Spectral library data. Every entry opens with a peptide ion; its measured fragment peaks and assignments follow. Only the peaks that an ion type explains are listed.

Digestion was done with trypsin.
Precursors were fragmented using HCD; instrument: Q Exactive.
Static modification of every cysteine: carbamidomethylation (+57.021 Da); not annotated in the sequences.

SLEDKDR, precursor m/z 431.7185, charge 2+
102.056	72	Imm-E
112.088	29	Imm-R-NH3
158.093	36	y1-NH3
173.129	999	a2
175.119	146	y1
183.113	25	b2-H2O
201.124	168	b2
272.136	50	y2-H2O
418.242	18	y3
533.269	191	y4
644.302	102	y5-H2O
662.312	392	y5
Confidence in the match: very likely

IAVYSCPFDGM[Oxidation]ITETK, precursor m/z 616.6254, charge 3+
102.056	170	Imm-E
120.081	618	Imm-F
129.103	294	y1-H2O
130.087	171	y1-NH3
133.044	178	Imm-C(cam)
136.076	678	Imm-Y
147.113	162	y1
157.134	914	a2
185.129	999	b2
248.161	273	y2
284.199	206	b3
360.155	90	internal PFD
478.253	213	y4
591.335	144	y5
795.383	156	y7
Confidence in the match: near certain

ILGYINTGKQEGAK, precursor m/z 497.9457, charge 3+
101.072	289	Imm-Q
102.056	176	Imm-E
129.103	999	y1-H2O
130.087	289	y1-NH3
136.076	712	Imm-Y
147.113	429	y1
199.181	274	a2
200.140	74	y2-H2O
201.124	192	y2-NH3
218.150	120	y2
227.176	88	b2
258.145	71	y3-NH3
275.171	66	y3
334.179	68	internal LGY
633.325	70	y12++
717.388	70	y7
818.434	77	y8
932.481	125	y9
Confidence in the match: near certain